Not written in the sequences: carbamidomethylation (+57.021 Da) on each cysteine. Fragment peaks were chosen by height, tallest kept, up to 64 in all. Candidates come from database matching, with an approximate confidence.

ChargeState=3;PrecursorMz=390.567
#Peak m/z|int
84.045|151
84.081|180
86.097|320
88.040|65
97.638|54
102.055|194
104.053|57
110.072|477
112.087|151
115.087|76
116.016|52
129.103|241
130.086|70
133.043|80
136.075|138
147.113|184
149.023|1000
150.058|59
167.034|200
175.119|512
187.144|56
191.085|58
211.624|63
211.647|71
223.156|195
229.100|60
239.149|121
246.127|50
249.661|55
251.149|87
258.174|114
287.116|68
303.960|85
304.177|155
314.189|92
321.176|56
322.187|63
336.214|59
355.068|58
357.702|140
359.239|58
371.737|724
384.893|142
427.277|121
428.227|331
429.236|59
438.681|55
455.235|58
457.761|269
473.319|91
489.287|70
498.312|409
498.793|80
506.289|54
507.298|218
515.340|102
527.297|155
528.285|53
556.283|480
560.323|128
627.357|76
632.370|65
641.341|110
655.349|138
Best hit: VRGDAGVALRR (confidence 99%)
Molecular formula: C48H88N20O14 | Intensity explained: 46% | Backbone bonds with an ion: 6 of 10 | Source protein: Tripartite motif-containing protein 72 (Trim72, Q1XH17) | Residues: 197-207 | Taxon: Mus musculus
What each peak is:
y7++: 371.737
y1: 175.119
b6: 556.283
y4-NH3: 498.312
b4: 428.227
imm L/I: 86.097
y9++: 457.761
y10-NH3++: 527.297
imm R-NH3: 112.087
precursor-NH3+++: 384.893
b7: 655.349
b2-NH3: 239.149
y3-NH3: 427.277
y4++: 258.174
y4: 515.340
y2-NH3: 314.189
a7: 627.357
b10-H2O++: 489.287
imm D: 88.040
y6++: 336.214
y4-NH3++: 249.661
a6: 528.285

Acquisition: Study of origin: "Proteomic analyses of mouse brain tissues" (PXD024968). The origin of the sample is Mus musculus. Protease for the digest: trypsin. The measurements used Q Exactive HF as the mass spectrometer and HCD for fragmentation.